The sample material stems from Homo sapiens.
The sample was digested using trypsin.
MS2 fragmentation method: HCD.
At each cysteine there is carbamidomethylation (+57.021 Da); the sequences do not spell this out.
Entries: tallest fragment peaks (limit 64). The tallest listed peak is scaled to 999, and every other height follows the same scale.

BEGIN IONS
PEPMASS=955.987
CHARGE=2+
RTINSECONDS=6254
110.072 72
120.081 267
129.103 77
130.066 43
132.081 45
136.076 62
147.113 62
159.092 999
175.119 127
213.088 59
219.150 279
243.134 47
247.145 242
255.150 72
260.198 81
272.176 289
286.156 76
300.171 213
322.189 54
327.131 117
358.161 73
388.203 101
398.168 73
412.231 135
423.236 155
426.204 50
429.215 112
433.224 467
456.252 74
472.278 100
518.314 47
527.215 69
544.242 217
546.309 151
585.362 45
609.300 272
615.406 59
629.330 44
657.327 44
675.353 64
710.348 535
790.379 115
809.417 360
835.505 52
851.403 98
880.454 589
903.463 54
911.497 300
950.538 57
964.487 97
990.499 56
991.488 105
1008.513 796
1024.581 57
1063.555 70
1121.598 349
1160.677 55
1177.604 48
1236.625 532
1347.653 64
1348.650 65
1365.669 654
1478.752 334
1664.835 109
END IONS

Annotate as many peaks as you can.
ion	m/z
y1	175.119
y2	322.189
y3	423.236
y5	609.300
y6	710.348
y7	809.417
y8	880.454
y9	1008.513
y10	1121.598
y11	1236.625
y12	1365.669
y13	1478.752
y14	1664.835
b2	247.145
b3	433.224
b4	546.309
b5	675.353
b6	790.379
b7	903.463
y9-18	990.499
y9-17	991.488
y12-18	1347.653
y12-17	1348.650
a2	219.150
a4	518.314
LE internal	243.134
WL-28 internal	272.176
VW internal	286.156
WL internal	300.171
LED internal	358.161
WLE internal	429.215
WLED internal	544.242
immonium F	120.081
immonium W	159.092

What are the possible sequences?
{"FVWLEDIQAVTGETFR": "99%"}

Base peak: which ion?
The ion at m/z 159.092 is immonium W, corresponding to the immonium ion of tryptophan.

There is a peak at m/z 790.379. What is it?
The ion at m/z 790.379 is b6, corresponding to the first 6 residues (FVWLED), charge 1+.

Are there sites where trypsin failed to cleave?
No.

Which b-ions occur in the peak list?
b2, b3, b4, b5, b6 and b7.